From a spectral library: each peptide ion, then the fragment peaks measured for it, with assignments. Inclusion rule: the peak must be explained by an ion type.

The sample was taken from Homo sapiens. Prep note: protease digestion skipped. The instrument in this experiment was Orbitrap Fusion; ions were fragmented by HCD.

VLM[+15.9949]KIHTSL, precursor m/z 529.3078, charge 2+
```
1. 84.081	25 (imm. K-NH3)
2. 86.096	100 (imm. L/I)
3. 110.071	27 (imm. H)
4. 132.102	22 (y1)
5. 185.165	56 (a2)
6. 189.087	11 (int(TS))
7. 201.124	15 (y2-H2O)
8. 213.160	22 (b2)
9. 219.134	33 (y2)
10. 239.115	14 (int(HT))
11. 251.151	15 (int(IH))
12. 423.232	18 (y7 2+)
13. 439.231	18 (y4-H2O)
14. 457.242	16 (y4)
15. 463.761	10 (b8 2+)
16. 479.773	29 (y8 2+)
17. 497.309	29 (prec-CH4SO 2+)
18. 520.304	32 (prec-H2O 2+)
19. 698.419	20 (y6)
20. 781.457	23 (y7-CH4SO)
21. 845.454	37 (y7)
```
Confidence: confident, 99%

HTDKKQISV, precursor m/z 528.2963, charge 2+
```
1. 84.045	5 (imm. Q-NH3)
2. 84.081	16 (imm. K-NH3)
3. 86.097	12 (imm. L/I)
4. 101.071	3 (imm. Q)
5. 110.072	100 (imm. H)
6. 118.087	5 (y1)
7. 201.124	4 (int(IS))
8. 205.119	11 (y2)
9. 239.115	16 (b2)
10. 336.132	3 (b3-H2O)
11. 354.143	5 (b3)
12. 360.694	6 (b6-H2O 2+)
13. 369.700	6 (b6 2+)
14. 417.239	15 (b7-H2O 2+)
15. 426.243	19 (b7 2+)
16. 460.753	10 (b8-H2O 2+)
17. 469.758	11 (b8 2+)
18. 519.294	47 (prec-H2O 2+)
19. 702.449	6 (y6)
20. 720.382	8 (b6-H2O)
21. 738.395	5 (b6)
22. 817.483	8 (y7)
23. 918.531	11 (y8)
```
Confidence: confident, 99%

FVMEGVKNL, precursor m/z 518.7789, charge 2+
```
1. 84.081	16 (imm. K-NH3)
2. 86.096	37 (imm. L/I)
3. 104.053	14 (imm. M)
4. 120.081	100 (imm. F)
5. 132.102	9 (y1)
6. 219.149	75 (a2)
7. 233.096	7 (int(ME-CO))
8. 246.145	6 (y2)
9. 247.144	41 (b2)
10. 261.090	14 (int(ME))
11. 318.112	15 (int(MEG))
12. 374.240	18 (y3)
13. 395.711	10 (y7 2+)
14. 417.181	6 (int(VMEG))
15. 510.269	6 (prec-NH3 2+)
16. 530.330	16 (y5)
17. 659.373	14 (y6)
18. 663.317	7 (b6)
19. 790.412	60 (y7)
20. 889.482	5 (y8)
21. 905.456	7 (b8)
```
Confidence: confident, 99%